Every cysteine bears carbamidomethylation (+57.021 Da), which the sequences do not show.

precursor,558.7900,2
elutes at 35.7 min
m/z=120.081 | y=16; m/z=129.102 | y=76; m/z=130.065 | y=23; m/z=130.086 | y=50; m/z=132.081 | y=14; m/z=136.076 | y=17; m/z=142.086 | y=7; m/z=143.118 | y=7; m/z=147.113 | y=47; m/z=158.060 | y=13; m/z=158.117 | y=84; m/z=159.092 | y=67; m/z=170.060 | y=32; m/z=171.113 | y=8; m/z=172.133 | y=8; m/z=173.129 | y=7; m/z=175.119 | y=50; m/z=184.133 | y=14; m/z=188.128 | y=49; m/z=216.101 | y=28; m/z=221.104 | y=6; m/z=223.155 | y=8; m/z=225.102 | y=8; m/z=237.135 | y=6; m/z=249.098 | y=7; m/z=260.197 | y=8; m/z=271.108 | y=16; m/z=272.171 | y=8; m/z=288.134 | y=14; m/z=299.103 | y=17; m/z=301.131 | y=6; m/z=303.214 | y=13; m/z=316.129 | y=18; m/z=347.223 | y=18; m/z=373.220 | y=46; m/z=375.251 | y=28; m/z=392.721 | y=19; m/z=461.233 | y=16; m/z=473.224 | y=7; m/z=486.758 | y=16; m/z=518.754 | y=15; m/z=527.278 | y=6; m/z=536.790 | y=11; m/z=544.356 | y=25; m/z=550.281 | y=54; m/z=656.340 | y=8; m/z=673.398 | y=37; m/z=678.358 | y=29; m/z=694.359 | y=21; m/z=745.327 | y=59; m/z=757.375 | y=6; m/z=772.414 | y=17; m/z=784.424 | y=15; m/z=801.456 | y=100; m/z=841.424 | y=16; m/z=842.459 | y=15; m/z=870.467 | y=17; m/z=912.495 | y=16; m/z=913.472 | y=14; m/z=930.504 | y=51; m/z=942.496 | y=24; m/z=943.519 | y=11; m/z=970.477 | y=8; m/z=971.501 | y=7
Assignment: WEQEQIRK
Confidence in the match: near certain, 99%
Modifications: none | Molecular formula: C49H77N15O15 | Theoretical neutral mass: 1115.5724 Da | Precursor error: -6.2 ppm | Explained intensity: 42% | Backbone bonds with an ion: 6 of 7 | Neutral mass: 1115.565 Da
Interpreted peaks: 147.113 = y1 | 303.214 = y2 | 544.356 = y4 | 673.398 = y5 | 801.456 = y6 | 930.504 = y7 | 316.129 = b2 | 970.477 = b7 | 129.102 = y1-H2O | 130.086 = y1-NH3 | 784.424 = y6-NH3 | 392.721 = y6-NH3^2+ | 912.495 = y7-H2O | 913.472 = y7-NH3 | 288.134 = a2 | 550.281 = p-NH3^2+ | 159.092 = Imm-W

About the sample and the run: Organism of origin: Homo sapiens. Recorded for this sample: run type: fraction series; strain: HEK293; material: cells; dose: 250 µg peptide; fraction: 05. Protein cleavage by trypsin. The fragments were produced by HCD.